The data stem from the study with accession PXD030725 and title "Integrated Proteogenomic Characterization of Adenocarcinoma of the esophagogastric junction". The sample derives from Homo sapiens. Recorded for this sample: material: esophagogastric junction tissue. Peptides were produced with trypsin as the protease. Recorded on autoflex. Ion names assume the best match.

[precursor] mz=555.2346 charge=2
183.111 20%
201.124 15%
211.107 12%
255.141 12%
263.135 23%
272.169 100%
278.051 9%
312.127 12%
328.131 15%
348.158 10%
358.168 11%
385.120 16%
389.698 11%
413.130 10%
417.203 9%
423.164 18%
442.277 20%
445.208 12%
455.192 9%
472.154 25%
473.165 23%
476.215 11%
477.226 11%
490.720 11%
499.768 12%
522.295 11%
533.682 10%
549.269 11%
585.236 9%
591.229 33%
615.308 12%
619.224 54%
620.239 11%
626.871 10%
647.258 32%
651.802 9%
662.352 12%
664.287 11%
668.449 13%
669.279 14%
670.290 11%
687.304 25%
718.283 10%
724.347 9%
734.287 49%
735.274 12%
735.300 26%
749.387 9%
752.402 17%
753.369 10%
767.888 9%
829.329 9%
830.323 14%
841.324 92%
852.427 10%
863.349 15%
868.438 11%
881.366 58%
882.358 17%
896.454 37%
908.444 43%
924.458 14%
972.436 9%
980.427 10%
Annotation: [(201.124, "a2"), (211.107, "b2-H2O"), (263.135, "y2"), (312.127, "internal-SSH"), (358.168, "b3-H2O"), (423.164, "y3"), (445.208, "b4-H2O"), (472.154, "internal-SSHC[Carbamidomethyl]"), (490.720, "y8++"), (647.258, "y5"), (687.304, "b6"), (734.287, "y6"), (829.329, "b7-H2O"), (863.349, "y7-H2O"), (881.366, "y7"), (980.427, "y8")]
Call: EVFSSHC[Carbamidomethyl]PF
Certainty: 99%
Other possibilities: -
Mods: carbamidomethylation on C7 | Elemental formula: C50H68N12O15S | Matched intensity: 28% | Cleavages seen: 6 of 8 | Protein's organism: Homo sapiens | Measured neutral mass: 1108.455 Da | Termini: one end was not made by the enzyme | Order taken from the database: S5-H6, P8-F9